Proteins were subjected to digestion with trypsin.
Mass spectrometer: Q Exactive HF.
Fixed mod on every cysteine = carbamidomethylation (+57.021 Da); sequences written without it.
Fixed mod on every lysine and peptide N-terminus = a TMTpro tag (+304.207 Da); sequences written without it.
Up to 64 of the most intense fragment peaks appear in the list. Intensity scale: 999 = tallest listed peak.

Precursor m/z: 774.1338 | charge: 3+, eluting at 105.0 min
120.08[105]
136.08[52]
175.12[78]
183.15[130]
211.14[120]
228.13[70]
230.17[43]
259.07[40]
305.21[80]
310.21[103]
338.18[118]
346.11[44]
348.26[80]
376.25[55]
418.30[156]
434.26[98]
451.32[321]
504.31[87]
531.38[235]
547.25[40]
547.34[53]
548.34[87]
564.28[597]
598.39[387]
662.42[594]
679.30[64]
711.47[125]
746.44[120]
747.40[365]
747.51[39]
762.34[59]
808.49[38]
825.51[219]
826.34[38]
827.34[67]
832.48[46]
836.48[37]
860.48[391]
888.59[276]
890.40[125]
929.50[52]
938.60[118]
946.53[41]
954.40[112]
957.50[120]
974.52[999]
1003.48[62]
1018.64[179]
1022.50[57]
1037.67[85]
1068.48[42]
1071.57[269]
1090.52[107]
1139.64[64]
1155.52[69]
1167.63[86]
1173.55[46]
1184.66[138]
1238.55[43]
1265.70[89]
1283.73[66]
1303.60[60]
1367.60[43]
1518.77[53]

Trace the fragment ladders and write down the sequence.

The precursor appears at m/z 774.1338 with charge 3+; its neutral mass is 2319.380 Da.

y ions in order from the C-terminus, measured from water plus a proton (19.018):
y1 451.32: +432.30 = K(+304.21)
y2 598.39: +147.07 = F
y3 711.47: +113.08 = L/I
y4 825.51: +114.04 = N
y5 938.60: +113.09 = L/I
y6 1037.67: +99.07 = V
Last y ion to whole peptide (MH+): 1282.72 = a stretch of undetermined residues

The b ions, taken from the N-terminus, build up from a proton (1.007):
b1 376.25: +375.24 = A with the terminal +304.21
b2 504.31: +128.06 = Q
b4 747.40: +243.09 = a mass that would fit D + Q, or E + N, or G + W
b5 860.48: +113.08 = L/I
b6 974.52: +114.04 = N
b7 1071.57: +97.05 = P
b8 1184.66: +113.09 = L/I
b9 1283.73: +99.07 = V

That gives AQ[243.09]LNPLVVLNLFK; these steps do not settle the rest. Any L could be I.

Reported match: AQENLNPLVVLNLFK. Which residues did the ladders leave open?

243.09 = EN (calculated 243.086)
Whole peptide: calculated 2319.381 Da, measured 2319.380.

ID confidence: confident
Annotated peaks: 120.08 = imm(F) | 183.15 = internal PL-CO | 211.14 = internal PL | 228.13 = internal NL | 305.21 = intact tag | 310.21 = internal PLV | 348.26 = a1+ | 376.25 = b1+ | 451.32 = y1+ | 504.31 = b2+ | 598.39 = y2+ | 711.47 = y3+ | 747.40 = b4+ | 808.49 = y4-NH3+ | 825.51 = y4+ | 832.48 = a5+ | 860.48 = b5+ | 938.60 = y5+ | 946.53 = a6+ | 957.50 = b6-NH3+ | 974.52 = b6+ | 1037.67 = y6+ | 1071.57 = b7+ | 1167.63 = b8-NH3+ | 1184.66 = b8+ | 1283.73 = b9+
Another precursor seems to contribute: LLMLIEM[+15.9949]SLQM[+15.9949]DPEYR [z=3] - 175.12 = y1+ | 338.18 = y2+ | 531.38 = b2+ | 564.28 = y4+ | 662.42 = b3+ | 679.30 = y5+ | 826.34 = y6+ | 888.59 = b5+ | 954.40 = y7+